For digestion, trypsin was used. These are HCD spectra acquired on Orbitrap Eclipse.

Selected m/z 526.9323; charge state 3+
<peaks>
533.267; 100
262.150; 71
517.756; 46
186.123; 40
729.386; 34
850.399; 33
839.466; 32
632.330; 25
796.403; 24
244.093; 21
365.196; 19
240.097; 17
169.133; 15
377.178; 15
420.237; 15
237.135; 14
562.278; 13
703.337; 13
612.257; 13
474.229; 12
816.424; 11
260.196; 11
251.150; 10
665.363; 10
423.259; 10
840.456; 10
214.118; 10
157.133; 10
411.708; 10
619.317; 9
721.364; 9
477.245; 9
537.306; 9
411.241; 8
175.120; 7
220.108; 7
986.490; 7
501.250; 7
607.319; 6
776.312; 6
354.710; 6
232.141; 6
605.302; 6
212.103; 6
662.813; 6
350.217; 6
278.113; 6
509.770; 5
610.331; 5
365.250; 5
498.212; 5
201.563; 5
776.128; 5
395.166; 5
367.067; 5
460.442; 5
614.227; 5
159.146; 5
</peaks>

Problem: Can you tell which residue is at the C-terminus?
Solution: Arginine [R].

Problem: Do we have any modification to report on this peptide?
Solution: None.

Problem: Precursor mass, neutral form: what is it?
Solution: Neutral mass = 3 × (m/z − 1.00728) = 1577.775 Da.

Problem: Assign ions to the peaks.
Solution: 175.120 [y1], 244.093 [b3], 251.150 [internal-LH], 262.150 [y2], 350.217 [internal-VLH], 365.196 [y7(2+)], 377.178 [y3], 395.166 [internal-HQE], 474.229 [b9(2+)], 533.267 [y5], 562.278 [y10(2+)], 632.330 [y6], 721.364 [b7], 729.386 [y7], 850.399 [b8], 986.490 [y9]

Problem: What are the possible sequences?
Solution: GGEVLHQEPVGVDSR
Probability: 99%
Also possible: none
Likely co-fragmented peptide: QQMQNYLK (2+), giving 260.196 [y2], 423.259 [y3], 537.306 [y4], 665.363 [y5], 796.403 [y6]